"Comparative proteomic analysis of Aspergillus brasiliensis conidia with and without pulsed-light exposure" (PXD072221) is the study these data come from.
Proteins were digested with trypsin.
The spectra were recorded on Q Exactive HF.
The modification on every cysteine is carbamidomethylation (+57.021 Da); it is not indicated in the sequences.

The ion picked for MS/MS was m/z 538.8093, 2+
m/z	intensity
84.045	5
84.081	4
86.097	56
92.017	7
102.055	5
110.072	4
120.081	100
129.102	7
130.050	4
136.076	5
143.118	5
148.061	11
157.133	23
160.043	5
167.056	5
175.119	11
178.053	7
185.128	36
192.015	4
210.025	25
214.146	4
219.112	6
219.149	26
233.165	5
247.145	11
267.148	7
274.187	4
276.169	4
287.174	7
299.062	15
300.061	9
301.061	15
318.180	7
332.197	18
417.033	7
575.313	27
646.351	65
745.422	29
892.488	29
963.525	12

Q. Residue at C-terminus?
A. Arginine (R).

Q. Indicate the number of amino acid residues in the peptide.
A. The peptide is 10 residues long.

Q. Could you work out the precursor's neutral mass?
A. (m/z − 1.00728) × 2 = 1075.604 Da.

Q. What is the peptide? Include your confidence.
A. IAFVAGELTR [99%]

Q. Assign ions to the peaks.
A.
ion	m/z
immonium E-18	84.045
immonium L/I	86.097
immonium E	102.055
immonium F	120.081
a2	157.133
y1	175.119
b2	185.128
internal AF	219.112
internal FV-28	219.149
internal FV	247.145
y2	276.169
internal AFV	318.180
b3	332.197
y5	575.313
y6	646.351
y7	745.422
y8	892.488
y9	963.525

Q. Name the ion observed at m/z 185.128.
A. m/z 185.128 is identified as b2, representing the first 2 residues (IA), charge 1+.

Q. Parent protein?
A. Sulfate adenylyltransferase (MET3, A0A1L9V2V9), residues 458 to 467.